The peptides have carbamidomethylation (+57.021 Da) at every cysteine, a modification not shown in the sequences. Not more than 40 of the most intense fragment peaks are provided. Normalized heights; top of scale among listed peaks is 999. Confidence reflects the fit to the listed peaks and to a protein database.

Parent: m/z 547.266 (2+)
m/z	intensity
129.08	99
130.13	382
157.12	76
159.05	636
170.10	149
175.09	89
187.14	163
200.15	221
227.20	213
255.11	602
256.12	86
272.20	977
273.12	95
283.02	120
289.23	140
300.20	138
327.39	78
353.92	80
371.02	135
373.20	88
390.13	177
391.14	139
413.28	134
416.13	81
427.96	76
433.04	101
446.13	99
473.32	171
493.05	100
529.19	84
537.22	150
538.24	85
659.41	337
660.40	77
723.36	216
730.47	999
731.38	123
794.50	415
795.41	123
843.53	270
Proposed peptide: WLAWM[Oxidation]TNR
Confidence: 0.99
Chemical formula: C50H72N14O12S | Theoretical neutral mass: 1092.5175 Da | Share of listed intensity explained: 32% | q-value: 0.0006 | From protein: glucan endo-1,6-beta-glucosidase (FOXG_02921, A0A0J9UID5) | Residues: 210-217 | Taxon: Fusarium oxysporum
Matched peaks:
mz,ion
157.12,y1-H2O
175.09,y1
272.20,a2
289.23,y2
300.20,b2
371.02,b3
373.20,y3-NH3
390.13,y3
537.22,y4
723.36,y5
794.50,y6
795.41,y6 M+1

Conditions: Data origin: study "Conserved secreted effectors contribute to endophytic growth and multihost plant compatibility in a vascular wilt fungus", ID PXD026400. Taxonomy: Fusarium oxysporum f. sp. lycopersici 4287. Recorded for this sample: strain: 4287; extract: secreted proteins, 3 kDa cutoff concentrate, in-gel trypsin digest. Proteolysis: trypsin. Mass spectrometer: LTQ Orbitrap Elite. Fragment masses are of low resolution, good to about 0.5 m/z.